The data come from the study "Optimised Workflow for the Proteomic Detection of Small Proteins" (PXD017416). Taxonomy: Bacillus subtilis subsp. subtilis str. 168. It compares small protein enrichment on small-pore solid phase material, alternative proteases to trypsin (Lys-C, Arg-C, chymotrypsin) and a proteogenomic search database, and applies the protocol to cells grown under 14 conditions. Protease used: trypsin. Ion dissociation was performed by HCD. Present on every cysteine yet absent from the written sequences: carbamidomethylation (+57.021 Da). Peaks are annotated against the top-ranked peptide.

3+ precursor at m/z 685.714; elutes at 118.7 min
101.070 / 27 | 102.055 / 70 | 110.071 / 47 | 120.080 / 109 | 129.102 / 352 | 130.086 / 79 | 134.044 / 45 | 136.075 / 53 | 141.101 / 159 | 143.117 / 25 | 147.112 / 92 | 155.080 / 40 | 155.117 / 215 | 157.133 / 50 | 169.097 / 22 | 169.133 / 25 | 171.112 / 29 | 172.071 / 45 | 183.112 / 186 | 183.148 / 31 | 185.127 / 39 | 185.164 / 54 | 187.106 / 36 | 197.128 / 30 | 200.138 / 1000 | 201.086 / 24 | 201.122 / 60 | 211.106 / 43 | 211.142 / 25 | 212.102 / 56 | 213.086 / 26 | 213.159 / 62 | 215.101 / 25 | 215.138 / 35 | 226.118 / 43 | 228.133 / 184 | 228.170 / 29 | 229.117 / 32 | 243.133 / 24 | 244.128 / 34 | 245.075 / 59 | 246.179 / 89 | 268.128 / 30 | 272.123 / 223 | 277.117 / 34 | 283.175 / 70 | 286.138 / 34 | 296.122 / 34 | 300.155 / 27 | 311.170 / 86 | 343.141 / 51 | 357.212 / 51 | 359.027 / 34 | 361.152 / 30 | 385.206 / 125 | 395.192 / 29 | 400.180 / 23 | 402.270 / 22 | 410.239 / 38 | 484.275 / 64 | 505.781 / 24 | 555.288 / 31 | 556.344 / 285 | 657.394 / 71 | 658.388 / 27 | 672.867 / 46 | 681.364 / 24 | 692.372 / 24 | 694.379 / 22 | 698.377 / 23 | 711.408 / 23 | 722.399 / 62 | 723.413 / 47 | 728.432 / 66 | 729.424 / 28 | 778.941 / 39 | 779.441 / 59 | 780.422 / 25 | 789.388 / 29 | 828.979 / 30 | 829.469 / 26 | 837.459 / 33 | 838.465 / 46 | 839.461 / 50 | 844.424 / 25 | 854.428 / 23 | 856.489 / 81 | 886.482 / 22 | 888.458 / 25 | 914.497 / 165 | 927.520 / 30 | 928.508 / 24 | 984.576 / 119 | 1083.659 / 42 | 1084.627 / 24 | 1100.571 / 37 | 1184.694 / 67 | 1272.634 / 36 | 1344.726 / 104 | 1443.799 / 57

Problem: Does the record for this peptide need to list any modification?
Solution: Modifications to report: none.

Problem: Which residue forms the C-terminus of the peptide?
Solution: Lysine, written K.

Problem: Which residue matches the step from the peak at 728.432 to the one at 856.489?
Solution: Observed difference: 128.057. Matching residue: glutamine (Q). Residue mass: 128.059.

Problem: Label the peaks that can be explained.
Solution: 147.11 y1 +K; 246.18 y2 +V; 402.27 y4 +GV; 556.34 y6 +PG; 657.39 y7 +T; 728.43 y8 +A; 856.49 y9 +Q; 984.58 y10 +K; 1083.66 y11 +V; 1184.69 y12 +T; 1344.73 y13 +C; 672.87 y13++; 1443.80 y14 +V; 722.40 y14++; 778.94 y15++ +I; 914.50 y18++ +GDV; 228.13 b2 +NI; 400.18 b4 +GD; 711.41 b7 +VIV; 129.10 y1-H2O; 130.09 y1-NH3; 228.17 y2-H2O; 838.47 y9-H2O; 839.46 y9-NH3; 484.28 y10-NH3++; 211.11 b2-NH3; 268.13 b3-NH3; 694.38 b7-NH3; 200.14 a2; 143.12 int. IG-CO; 155.08 int. PG; 171.11 int. IG; 183.11 int. TV-H2O; 185.16 int. VI-CO; 187.11 int. DV-CO; 201.12 int. TV; 212.10 int. PGG; 213.16 int. VI; 215.10 int. DV; 272.12 int. GDV; 286.14 int. IGD; 311.17 int. PGGV; 343.14 int. VCT-H2O; 361.15 int. VCT; 385.21 int. IGDV; 410.24 int. PGGVV; 101.07 imm(Q); 779.44 y15++ M+1

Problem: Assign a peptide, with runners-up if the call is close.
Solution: NIGDVIVCTVKQATPGGVVK (0.99)

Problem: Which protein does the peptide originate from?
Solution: Large ribosomal subunit protein uL14 (rplN, P12875), residues 34 to 53.

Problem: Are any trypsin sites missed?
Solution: Uncut after K11; total 1.

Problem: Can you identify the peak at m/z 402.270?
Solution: Peak m/z 402.270 -> y4: the last 4 residues (GVVK), charge 1+.